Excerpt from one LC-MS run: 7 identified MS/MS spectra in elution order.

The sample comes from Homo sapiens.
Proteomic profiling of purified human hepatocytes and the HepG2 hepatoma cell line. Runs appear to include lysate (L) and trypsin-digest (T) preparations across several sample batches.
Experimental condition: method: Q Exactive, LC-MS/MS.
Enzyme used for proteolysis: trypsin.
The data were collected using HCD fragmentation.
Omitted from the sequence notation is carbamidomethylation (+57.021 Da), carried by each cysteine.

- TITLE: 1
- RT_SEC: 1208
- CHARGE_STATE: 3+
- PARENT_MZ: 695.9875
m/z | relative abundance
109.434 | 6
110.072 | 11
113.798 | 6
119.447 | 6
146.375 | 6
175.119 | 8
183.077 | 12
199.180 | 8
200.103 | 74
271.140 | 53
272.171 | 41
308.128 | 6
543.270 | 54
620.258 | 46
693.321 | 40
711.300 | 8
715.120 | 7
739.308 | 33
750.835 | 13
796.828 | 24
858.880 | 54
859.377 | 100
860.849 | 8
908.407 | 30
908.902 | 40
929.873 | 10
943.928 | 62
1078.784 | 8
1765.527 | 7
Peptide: AQAVSEDAGGN[Deamidated]EGRAAEAEPR
Confidence: highly likely
Mods: deamidation on N11
Taxon: Homo sapiens
Peaks accounted for: 859.377: y17(2+) iso1, 200.103: b2, 943.928: y19(2+), 543.270: y10(2+), 858.880: y17(2+), 271.140: b3, 272.171: y2, 908.902: y18(2+) iso1, 693.321: y14(2+), 908.407: y18(2+), 750.835: y15(2+), 183.077: b2-NH3, 175.119: y1

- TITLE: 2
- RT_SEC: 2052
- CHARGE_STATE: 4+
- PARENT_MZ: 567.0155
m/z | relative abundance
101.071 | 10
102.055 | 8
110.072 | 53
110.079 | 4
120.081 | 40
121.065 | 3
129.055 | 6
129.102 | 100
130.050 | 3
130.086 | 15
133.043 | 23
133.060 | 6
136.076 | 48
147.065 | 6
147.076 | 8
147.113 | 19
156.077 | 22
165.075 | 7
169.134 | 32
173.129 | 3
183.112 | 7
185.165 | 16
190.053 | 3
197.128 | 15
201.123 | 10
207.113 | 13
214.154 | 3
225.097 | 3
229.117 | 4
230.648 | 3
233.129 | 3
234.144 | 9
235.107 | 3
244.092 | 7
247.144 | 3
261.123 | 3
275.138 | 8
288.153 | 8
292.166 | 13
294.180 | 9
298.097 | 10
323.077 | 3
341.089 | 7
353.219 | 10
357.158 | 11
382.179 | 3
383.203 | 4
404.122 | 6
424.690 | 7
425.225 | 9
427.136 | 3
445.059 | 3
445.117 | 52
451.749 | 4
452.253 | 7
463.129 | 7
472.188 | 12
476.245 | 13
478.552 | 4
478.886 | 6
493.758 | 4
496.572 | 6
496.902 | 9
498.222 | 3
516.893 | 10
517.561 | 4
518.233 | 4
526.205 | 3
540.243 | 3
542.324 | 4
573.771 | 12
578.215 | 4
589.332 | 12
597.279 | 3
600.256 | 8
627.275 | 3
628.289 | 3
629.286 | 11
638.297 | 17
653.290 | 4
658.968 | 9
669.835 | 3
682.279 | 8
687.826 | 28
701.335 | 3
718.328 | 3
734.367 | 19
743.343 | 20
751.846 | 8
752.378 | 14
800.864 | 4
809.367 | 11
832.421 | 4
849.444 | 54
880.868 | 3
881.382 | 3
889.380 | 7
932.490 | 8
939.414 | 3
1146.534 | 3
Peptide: YKPVCN[Deamidated]QVECHPYLNQSK
Confidence: highly likely
Runners-up: YKPVCNQ[Deamidated]VECHPYLNQSK [less likely]
The site of the modification is ambiguous.
Mods: deamidation on N6
Taxon: Homo sapiens
Peaks accounted for (best match): 129.102: y1-H2O, 849.444: y7, 110.072: H immonium, 136.076: Y immonium, 687.826: y11(2+), 133.043: C(cam) immonium, 743.343: y12-NH3(2+), 147.113: y1, 638.297: y10(2+), 130.086: y1-NH3, 292.166: b2, 476.245: y4, 472.188: int. PVCN[Deamidated], 573.771: y9(2+), 589.332: y5, 809.367: y13(2+), 629.286: y10-H2O(2+), 357.158: int. PVC, 101.071: Q immonium, 234.144: y2, 425.225: y7(2+), 102.055: E immonium, 275.138: b2-NH3, 751.846: y12(2+), 889.380: y14(2+), 404.122: int. CN[Deamidated]Q, 832.421: y7-NH3, 800.864: y13-NH3(2+), 493.758: y8(2+), 526.205: int. VECH, 1146.534: y9, 382.179: b6(2+), 427.136: int. ECH, 597.279: b14(3+), 880.868: y14-NH3(2+), 701.335: y17(3+)

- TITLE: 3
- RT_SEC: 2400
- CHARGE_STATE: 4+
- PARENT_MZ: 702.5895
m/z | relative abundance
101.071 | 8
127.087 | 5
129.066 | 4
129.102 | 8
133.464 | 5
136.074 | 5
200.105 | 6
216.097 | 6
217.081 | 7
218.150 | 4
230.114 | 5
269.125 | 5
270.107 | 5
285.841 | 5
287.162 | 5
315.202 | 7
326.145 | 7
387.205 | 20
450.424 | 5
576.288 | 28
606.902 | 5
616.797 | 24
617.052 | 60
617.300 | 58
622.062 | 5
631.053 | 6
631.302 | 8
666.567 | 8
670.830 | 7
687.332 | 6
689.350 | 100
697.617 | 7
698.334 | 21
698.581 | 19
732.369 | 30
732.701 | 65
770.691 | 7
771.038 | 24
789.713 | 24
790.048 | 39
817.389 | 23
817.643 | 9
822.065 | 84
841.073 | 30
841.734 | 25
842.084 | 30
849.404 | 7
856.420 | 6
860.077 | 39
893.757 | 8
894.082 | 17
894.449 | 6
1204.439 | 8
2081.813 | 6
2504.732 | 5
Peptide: GATGGPGDEPLEPAREQGSLDAERNQR
Confidence: highly likely
Mods: none
Taxon: Homo sapiens
Peaks accounted for: 689.350: y18(3+), 822.065: y22(3+), 732.701: y19(3+) iso1, 790.048: y21(3+) iso1, 860.077: y24(3+), 732.369: y19(3+), 841.073: y23(3+), 576.288: y15(3+), 789.713: y21(3+), 698.334: parent-NH3(4+), 387.205: y6(2+), 698.581: parent-NH3(4+) iso1, 101.071: a2, 893.757: y25(3+), 326.145: b5-H2O, 216.097: int. TGG, 270.107: int. PGD, 269.125: b4-H2O, 230.114: b3, 287.162: y4(2+), 129.066: b2

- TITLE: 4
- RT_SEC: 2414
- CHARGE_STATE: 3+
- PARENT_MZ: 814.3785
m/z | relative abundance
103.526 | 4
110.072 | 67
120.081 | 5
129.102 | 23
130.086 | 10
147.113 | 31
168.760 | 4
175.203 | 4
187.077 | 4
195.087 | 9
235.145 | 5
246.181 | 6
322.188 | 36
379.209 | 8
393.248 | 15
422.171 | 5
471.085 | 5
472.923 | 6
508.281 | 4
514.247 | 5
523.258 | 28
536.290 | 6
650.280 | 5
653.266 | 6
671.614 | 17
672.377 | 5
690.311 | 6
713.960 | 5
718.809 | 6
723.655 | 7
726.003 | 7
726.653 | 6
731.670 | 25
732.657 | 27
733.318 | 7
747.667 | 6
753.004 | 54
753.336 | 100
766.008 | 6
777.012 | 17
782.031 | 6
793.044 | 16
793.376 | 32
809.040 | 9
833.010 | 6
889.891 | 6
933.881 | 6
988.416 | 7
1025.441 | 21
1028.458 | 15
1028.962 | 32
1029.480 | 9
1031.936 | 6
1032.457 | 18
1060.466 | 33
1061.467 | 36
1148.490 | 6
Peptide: LAHGGQVNLDM[Oxidation]EDHRDEDFVK
Confidence: highly likely
Mods: oxidation on M11
Taxon: Homo sapiens
Peaks accounted for: 753.336: y19(3+) iso1, 110.072: H immonium, 753.004: y19(3+), 322.188: b3, 1060.466: y18(2+), 793.376: parent-CH4SO(3+) iso1, 147.113: y1, 523.258: y8(2+), 129.102: y1-H2O, 793.044: parent-CH4SO(3+), 393.248: y3, 130.086: y1-NH3, 379.209: b4, 889.891: y14(2+), 718.809: y11(2+), 246.181: y2, 120.081: F immonium, 514.247: y8-H2O(2+), 508.281: y4

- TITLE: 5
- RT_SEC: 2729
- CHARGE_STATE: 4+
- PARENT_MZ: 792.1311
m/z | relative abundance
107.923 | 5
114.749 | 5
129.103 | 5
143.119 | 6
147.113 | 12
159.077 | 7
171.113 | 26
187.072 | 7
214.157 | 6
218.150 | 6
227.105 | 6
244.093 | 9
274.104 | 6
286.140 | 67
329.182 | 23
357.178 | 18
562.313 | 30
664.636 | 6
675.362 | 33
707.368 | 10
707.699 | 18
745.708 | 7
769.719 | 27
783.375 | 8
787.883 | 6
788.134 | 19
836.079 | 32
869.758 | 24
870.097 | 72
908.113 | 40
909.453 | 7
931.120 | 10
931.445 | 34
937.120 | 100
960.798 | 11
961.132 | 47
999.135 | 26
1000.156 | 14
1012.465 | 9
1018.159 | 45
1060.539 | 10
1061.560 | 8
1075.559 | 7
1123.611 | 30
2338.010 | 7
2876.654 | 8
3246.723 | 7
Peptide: LGDASDTEAADGERGSLGNPEPVGRPAAEQAK
Confidence: highly likely
Mods: none
Taxon: Homo sapiens
Peaks accounted for: 937.120: y28(3+), 870.097: y26(3+) iso1, 286.140: b3, 1018.159: y31(3+), 908.113: y27(3+), 675.362: y13(2+), 836.079: y25(3+), 562.313: y11(2+), 1123.611: y11, 999.135: y30(3+), 171.113: b2, 869.758: y26(3+), 329.182: y3-NH3, 788.134: parent-NH3(4+) iso1, 707.699: y21(3+) iso1, 357.178: b4, 147.113: y1, 960.798: y29(3+), 1060.539: y21(2+), 707.368: y21(3+), 244.093: int. GDA, 745.708: y22(3+), 159.077: int. AS, 187.072: int. DA, 143.119: a2, 787.883: parent-NH3(4+), 227.105: int. PE, 218.150: y2, 274.104: int. DAS, 129.103: y1-H2O

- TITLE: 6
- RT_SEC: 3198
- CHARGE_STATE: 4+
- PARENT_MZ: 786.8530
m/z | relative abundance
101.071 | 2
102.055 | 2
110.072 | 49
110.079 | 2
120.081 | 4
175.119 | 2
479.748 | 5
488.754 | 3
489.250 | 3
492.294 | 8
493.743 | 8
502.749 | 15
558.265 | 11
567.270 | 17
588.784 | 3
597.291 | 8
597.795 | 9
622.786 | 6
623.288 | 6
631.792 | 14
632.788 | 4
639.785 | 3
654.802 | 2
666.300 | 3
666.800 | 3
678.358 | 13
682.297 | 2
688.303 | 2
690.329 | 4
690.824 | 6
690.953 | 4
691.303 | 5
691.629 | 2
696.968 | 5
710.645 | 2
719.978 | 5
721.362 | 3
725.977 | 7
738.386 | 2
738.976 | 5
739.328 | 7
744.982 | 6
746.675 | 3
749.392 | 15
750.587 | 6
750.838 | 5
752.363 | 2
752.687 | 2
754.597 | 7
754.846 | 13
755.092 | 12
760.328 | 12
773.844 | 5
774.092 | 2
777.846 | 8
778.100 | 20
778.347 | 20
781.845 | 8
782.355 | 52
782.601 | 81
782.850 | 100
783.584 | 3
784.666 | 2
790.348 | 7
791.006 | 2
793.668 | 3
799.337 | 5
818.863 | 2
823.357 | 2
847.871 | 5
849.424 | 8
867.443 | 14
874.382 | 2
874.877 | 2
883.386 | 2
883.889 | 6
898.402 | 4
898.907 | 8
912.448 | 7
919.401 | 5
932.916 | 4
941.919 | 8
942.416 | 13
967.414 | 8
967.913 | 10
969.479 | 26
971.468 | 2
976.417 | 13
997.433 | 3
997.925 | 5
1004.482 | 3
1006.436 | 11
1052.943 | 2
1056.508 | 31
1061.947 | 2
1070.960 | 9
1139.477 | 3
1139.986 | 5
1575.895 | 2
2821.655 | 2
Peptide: EPERQVQHEESTEGEADHSGYAGELGFR
Confidence: almost certain
Mods: none
Taxon: Homo sapiens
Peaks accounted for: 782.850: parent-NH3(4+) iso1, 782.601: parent-NH3(4+), 782.355: parent-H2O(4+), 110.072: H immonium, 1056.508: y10, 969.479: y9, 567.270: b9(2+), 749.392: y7, 502.749: b8(2+), 867.443: b7, 631.792: b10(2+), 754.846: y14(2+), 942.416: y18(2+) iso1, 678.358: y6, 976.417: b17(2+), 558.265: b9-H2O(2+), 1006.436: y19(2+), 967.913: b17-NH3(2+), 1070.960: y20(2+), 597.795: y11(2+) iso1, 941.919: y18(2+), 898.907: y17(2+) iso1, 493.743: b8-H2O(2+), 597.291: y11(2+), 849.424: b7-H2O, 967.414: b17-H2O(2+), 492.294: y4, 781.845: b13-NH3(2+), 725.977: b19(3+), 912.448: y8, 754.597: y27(4+), 790.348: b13(2+), 623.288: b5-NH3, 622.786: b10-H2O(2+), 690.824: y13(2+) iso1, 744.982: b20(3+), 696.968: b18(3+), 847.871: y16(2+), 799.337: b21(3+), 997.925: y19-NH3(2+), 1139.986: y21(2+) iso1, 120.081: F immonium, 932.916: y18-H2O(2+), 898.402: y17(2+), 690.329: y13(2+), 666.800: b11-NH3(2+), 997.433: y19-H2O(2+), 588.784: y11-NH3(2+), 721.362: b6-H2O, 666.300: b11-H2O(2+), 1139.477: y21(2+), 1004.482: b8, 738.386: int. PERQVQ, 102.055: a1, 874.877: b15-NH3(2+), 818.863: b14(2+), 1061.947: y20-H2O(2+), 883.386: b15(2+), 101.071: Q immonium, 654.802: y12(2+), 175.119: y1, 874.382: b15-H2O(2+)

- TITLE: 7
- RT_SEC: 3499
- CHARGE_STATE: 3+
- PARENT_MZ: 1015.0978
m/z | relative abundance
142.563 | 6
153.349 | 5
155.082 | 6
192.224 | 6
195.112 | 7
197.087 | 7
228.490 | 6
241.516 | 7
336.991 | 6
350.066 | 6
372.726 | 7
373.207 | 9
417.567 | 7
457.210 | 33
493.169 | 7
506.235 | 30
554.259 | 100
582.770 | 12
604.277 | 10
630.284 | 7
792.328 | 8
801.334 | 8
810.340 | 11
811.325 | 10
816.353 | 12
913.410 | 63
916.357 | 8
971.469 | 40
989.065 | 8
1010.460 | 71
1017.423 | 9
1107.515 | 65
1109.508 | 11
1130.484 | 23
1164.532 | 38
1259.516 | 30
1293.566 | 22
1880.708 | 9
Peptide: STSVDHSSTDLESTDGMEGPPPPDACPEK
Confidence: highly likely
Mods: only the fixed ones
Taxon: Homo sapiens
Peaks accounted for: 554.259: y10(2+), 1010.460: y9, 1107.515: y10, 913.410: y8, 1164.532: y11, 457.210: y8(2+), 1259.516: b12, 1130.484: b11, 1293.566: y12, 816.353: y7, 582.770: y11(2+), 810.340: b16(2+), 604.277: y5, 373.207: y3, 1017.423: b10, 801.334: b8, 630.284: b12(2+), 195.112: int. PP, 155.082: int. GP